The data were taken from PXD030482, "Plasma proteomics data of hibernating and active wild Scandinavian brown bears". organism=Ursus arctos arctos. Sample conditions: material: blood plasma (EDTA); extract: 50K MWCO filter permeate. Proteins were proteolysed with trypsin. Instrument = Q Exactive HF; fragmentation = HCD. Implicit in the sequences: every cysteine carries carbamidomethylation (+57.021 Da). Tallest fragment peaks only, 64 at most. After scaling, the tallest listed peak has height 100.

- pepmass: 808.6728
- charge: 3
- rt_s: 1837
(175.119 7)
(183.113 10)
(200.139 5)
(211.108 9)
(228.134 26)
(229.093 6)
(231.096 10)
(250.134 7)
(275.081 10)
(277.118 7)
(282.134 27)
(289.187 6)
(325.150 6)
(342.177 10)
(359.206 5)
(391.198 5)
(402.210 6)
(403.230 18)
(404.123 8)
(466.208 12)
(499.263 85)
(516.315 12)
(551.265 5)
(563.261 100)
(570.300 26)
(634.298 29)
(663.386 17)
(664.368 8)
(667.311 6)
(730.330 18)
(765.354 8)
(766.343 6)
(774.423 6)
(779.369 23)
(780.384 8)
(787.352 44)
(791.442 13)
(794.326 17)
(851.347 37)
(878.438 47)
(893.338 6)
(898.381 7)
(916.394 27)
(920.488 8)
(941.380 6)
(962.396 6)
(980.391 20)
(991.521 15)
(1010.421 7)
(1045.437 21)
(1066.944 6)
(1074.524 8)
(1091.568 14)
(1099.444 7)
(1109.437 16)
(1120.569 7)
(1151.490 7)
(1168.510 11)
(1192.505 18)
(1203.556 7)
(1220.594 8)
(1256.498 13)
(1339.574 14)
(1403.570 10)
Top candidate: INNCEFDKFFEEGCAPGSM(ox)R
Estimated probability: 99%
Theoretical neutral mass: 2422.9981 Da | Explained intensity: 66% | Observed mass: 2422.997 Da
Fragment matches:
- y1, 175.119
- y4, 466.208
- y5, 563.261
- y5 2+, 282.134
- y6, 634.298
- y7, 794.326
- y8, 851.347
- y9, 980.391
- y10, 1109.437
- y11, 1256.498
- y12, 1403.570
- y13 2+, 766.343
- b2, 228.134
- b3, 342.177
- b7, 893.338
- b9, 1168.510
- y4-CH4SO, 402.210
- y5-CH4SO, 499.263
- y5-CH4SO 2+, 250.134
- y6-CH4SO, 570.300
- y7-CH4SO, 730.330
- y8-CH4SO, 787.352
- y9-CH4SO, 916.394
- y10-CH4SO, 1045.437
- y11-CH4SO, 1192.505
- y12-CH4SO, 1339.574
- b2-NH3, 211.108
- b3-NH3, 325.150
- b9-NH3, 1151.490
- a2, 200.139
- int(FDK), 391.198
- int(NCE), 404.123